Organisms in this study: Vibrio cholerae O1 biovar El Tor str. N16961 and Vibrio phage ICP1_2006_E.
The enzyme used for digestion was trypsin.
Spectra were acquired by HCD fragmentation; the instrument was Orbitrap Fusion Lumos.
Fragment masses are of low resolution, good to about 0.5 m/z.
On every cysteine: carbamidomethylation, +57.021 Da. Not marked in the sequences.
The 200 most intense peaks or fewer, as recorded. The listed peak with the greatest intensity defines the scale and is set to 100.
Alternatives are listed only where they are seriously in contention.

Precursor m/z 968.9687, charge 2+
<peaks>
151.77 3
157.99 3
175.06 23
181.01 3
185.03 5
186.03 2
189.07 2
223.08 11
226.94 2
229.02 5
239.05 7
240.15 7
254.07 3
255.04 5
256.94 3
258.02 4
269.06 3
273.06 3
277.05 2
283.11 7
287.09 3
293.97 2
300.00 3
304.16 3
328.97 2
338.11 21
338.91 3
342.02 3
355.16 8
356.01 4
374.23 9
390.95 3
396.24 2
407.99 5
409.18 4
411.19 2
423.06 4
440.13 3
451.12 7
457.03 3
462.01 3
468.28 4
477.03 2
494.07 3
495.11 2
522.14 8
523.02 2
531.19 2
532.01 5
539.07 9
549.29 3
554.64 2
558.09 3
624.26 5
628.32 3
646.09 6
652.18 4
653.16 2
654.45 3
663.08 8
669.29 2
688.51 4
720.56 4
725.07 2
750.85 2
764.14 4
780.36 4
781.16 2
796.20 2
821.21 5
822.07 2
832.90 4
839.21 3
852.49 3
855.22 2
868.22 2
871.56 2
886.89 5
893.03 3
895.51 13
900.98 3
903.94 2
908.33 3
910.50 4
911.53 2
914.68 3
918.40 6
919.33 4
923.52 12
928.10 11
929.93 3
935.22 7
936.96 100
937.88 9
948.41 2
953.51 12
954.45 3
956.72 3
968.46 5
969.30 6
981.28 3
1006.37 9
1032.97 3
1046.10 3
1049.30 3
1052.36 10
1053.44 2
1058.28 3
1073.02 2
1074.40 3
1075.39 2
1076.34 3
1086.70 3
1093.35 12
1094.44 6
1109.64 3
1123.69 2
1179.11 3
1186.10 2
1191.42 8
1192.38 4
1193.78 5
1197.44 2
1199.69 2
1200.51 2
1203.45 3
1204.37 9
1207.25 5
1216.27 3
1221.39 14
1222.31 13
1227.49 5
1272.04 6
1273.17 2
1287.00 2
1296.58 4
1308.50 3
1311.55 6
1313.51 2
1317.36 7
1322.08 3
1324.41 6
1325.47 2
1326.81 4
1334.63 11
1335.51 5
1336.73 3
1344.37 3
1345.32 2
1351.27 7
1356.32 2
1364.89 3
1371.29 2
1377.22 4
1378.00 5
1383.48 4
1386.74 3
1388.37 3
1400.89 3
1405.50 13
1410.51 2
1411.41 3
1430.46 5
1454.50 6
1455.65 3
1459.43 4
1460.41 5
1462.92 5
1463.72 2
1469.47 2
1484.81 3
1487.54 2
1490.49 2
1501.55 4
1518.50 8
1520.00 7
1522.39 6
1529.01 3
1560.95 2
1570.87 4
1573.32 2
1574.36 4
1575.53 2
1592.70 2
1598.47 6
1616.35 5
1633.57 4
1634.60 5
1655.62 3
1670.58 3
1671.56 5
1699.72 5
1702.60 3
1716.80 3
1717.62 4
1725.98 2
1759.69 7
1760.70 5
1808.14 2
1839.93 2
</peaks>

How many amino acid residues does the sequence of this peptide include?
Peptide length = 18 residues.

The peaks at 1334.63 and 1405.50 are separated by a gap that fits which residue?
The gap comes to 70.87. The residue that fits is alanine (A), residue mass 71.04.

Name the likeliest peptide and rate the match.
#1 M[+15.9949]RDLALQSANGTNSASER	very high

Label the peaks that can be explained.
m/z 175.06: y1
m/z 374.23: y3-NH3 or y7-NH3++
m/z 462.01: y4
m/z 663.08: y6
m/z 764.14: y7
m/z 821.21: y8
m/z 822.07: y8 isotope
m/z 895.51: y17++
m/z 935.22: y9
m/z 1006.37: y10
m/z 1093.35: y11
m/z 1094.44: y11 isotope
m/z 1203.45: y12-H2O
m/z 1204.37: y12-NH3
m/z 1221.39: y12
m/z 1222.31: y12 isotope
m/z 1334.63: y13
m/z 1335.51: y13 isotope
m/z 1405.50: y14